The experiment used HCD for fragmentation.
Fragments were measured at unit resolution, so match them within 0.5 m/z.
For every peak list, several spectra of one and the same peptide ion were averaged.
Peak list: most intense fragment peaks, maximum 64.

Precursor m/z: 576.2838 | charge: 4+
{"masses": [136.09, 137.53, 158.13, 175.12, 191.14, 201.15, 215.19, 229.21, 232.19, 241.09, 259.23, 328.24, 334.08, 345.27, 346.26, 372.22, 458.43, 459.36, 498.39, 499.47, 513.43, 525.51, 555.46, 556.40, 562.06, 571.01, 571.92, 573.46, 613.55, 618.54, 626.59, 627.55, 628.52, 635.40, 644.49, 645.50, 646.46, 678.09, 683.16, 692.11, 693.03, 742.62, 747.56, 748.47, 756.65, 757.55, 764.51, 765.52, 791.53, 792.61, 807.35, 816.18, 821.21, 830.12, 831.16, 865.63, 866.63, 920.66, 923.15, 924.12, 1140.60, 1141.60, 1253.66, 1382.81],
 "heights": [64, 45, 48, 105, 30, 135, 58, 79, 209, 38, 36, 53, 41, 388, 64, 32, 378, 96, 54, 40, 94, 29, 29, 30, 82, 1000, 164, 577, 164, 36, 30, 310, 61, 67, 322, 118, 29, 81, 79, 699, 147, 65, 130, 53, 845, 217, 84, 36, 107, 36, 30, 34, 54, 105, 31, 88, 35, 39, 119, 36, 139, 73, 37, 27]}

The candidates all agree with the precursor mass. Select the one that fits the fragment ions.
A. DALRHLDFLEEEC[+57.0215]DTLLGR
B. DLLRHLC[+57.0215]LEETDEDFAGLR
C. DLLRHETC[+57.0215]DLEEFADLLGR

C. Match counts for b and y ions: 8 for A, 10 for B and 24 for C.

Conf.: 0.99
Assigned peaks: 158.13 (y1-NH3) | 175.12 (y1) | 201.15 (a2) | 215.19 (y2-NH3) | 229.21 (b2) | 232.19 (y2) | 328.24 (y3-NH3) | 345.27 (y3) | 458.43 (y4) | 459.36 (y4 isotope) | 498.39 (b4) | 513.43 (b8(2+)) | 525.51 (y9(2+)) | 555.46 (y5-H2O) | 556.40 (y5-NH3) | 562.06 (b9-H2O(2+)) | 571.01 (b9(2+)) | 573.46 (y5) | 627.55 (b10(2+)) | 635.40 (b5) | 644.49 (y6) | 645.50 (y6 isotope) | 692.11 (b11(2+)) | 747.56 (b12-H2O(2+) or b6-NH3) | 756.65 (b12(2+)) | 764.51 (b6) | 765.52 (b6 isotope) | 791.53 (y7) | 792.61 (y7 isotope) | 830.12 (b13(2+)) | 865.63 (b7 or b14(2+)) | 920.66 (y8) | 923.15 (b15(2+)) | 1140.60 (b9) | 1141.60 (b9 isotope) | 1253.66 (b10) | 1382.81 (b11)